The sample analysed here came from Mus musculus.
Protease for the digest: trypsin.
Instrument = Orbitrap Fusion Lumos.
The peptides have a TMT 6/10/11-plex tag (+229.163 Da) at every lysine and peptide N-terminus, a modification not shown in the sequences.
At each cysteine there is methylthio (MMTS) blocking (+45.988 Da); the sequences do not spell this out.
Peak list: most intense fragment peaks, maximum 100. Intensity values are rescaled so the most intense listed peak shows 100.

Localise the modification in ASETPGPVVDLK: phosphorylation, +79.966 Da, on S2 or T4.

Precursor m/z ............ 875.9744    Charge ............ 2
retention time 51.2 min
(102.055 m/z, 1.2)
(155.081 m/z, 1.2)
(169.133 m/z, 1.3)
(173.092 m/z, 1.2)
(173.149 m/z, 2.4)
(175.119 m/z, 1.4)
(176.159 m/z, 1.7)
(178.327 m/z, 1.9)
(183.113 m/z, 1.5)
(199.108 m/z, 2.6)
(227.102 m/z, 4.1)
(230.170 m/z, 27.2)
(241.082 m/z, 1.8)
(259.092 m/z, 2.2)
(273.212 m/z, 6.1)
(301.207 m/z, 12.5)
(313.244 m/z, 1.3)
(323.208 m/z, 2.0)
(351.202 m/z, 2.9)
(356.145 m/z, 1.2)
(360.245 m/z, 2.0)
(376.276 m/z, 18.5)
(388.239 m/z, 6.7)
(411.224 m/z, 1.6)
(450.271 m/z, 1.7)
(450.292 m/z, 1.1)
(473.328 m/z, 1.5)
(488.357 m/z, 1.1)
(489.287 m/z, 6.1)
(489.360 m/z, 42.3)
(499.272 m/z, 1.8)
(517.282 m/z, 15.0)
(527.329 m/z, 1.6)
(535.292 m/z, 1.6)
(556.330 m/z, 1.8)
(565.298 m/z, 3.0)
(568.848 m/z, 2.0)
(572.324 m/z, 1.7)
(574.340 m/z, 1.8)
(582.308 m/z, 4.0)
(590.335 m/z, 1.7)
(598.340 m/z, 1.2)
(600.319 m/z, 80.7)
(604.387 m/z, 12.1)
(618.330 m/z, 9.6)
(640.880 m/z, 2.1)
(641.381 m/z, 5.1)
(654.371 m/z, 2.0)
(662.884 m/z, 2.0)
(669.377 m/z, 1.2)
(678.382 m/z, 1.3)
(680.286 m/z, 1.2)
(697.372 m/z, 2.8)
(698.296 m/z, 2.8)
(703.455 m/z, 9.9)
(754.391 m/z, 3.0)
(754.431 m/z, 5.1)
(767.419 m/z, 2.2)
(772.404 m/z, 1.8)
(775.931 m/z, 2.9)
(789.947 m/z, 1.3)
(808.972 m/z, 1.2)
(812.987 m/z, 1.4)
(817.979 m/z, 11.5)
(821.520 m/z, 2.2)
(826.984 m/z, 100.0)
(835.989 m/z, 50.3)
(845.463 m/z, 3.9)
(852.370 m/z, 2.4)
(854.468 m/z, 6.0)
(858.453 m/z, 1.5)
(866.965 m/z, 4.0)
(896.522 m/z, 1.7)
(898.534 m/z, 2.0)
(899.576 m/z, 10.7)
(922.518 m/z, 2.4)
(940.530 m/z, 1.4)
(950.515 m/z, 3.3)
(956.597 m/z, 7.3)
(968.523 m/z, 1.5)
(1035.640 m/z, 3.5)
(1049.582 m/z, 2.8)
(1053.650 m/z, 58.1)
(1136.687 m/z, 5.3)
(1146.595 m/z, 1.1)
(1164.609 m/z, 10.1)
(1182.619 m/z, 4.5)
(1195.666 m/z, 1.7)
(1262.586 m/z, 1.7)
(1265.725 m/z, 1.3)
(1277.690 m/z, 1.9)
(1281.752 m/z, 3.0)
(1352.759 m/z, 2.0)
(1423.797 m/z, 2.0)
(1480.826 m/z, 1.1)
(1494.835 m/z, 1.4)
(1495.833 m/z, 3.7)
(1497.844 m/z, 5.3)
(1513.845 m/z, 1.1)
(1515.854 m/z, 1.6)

b2 at 388.239 and b3 at 517.282 will fit T4 but will not fit S2. It sits on T4: ASET[+79.9663]PGPVVDLK.

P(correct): 0.99
Annotated peaks: E immonium = 102.055; int PG = 155.081; cleaved tag = 230.170; a1 = 273.212; b1 = 301.207; int PGPV = 351.202; a2 = 360.245; y1 = 376.276; b2 = 388.239; int PVVD = 411.224; int PGPVV = 450.271; y6++ = 450.292; a3 = 489.287; y2 = 489.360; b3-H2O = 499.272; b3 = 517.282; y8++ = 527.329; int PGPVVD = 565.298; y9-H3PO4++ = 568.848; b4-H3PO4 = 600.319; y3 = 604.387; b4-H2O = 680.286; b5-H3PO4 = 697.372; b4 = 698.296; y4 = 703.455; b6-H3PO4 = 754.391; precursor-H3PO4++ = 826.984; b6 = 852.370; precursor-H2O++ = 866.965; y6 = 899.576; b8-H3PO4 = 950.515; y7 = 956.597; y8-H2O = 1035.640; b9-H3PO4 = 1049.582; y8 = 1053.650; y9-H3PO4 = 1136.687; b10-H3PO4 = 1164.609; b10 = 1262.586; y10-H3PO4 = 1265.725; b11-H3PO4 = 1277.690; y11-H3PO4 = 1352.759